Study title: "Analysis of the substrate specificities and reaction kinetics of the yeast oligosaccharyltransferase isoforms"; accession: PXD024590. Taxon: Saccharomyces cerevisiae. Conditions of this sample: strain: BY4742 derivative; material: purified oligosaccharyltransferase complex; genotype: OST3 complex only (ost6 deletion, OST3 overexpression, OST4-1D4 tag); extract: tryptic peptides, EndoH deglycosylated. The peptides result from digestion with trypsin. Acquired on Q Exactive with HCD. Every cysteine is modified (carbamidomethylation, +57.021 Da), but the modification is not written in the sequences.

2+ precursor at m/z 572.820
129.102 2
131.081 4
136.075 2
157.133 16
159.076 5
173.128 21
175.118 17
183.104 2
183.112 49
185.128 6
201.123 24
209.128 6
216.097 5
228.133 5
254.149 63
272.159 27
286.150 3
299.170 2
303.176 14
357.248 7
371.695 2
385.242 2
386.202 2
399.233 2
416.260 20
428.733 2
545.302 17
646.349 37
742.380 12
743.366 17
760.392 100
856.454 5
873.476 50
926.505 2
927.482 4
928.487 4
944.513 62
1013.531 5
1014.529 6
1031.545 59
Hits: {"ISALNTEIQR": "99%"}
PTMs: none
Chemical formula: C48H85N15O17
Monoisotopic mass: 1143.6248 Da
Cleavages seen: 9 of 9
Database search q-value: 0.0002
Explained peaks: 175.118 [y1], 303.176 [y2], 416.260 [y3], 545.302 [y4], 646.349 [y5], 760.392 [y6], 873.476 [y7], 944.513 [y8], 1031.545 [y9], 201.123 [b2], 272.159 [b3], 385.242 [b4], 286.150 [y2-NH3], 399.233 [y3-NH3], 742.380 [y6-H2O], 743.366 [y6-NH3], 371.695 [y6-H2O++], 856.454 [y7-NH3], 428.733 [y7-NH3++], 926.505 [y8-H2O], 927.482 [y8-NH3], 1013.531 [y9-H2O], 183.112 [b2-H2O], 254.149 [b3-H2O], 173.128 [a2], 357.248 [a4], 131.081 [internal-SA-CO], 157.133 [internal-AL-CO], 159.076 [internal-SA], 185.128 [internal-AL], 216.097 [internal-NT], 228.133 [internal-LN], 299.170 [internal-ALN], 386.202 [internal-SALN], 928.487 [y8-NH3 isotope], 1014.529 [y9-H2O isotope]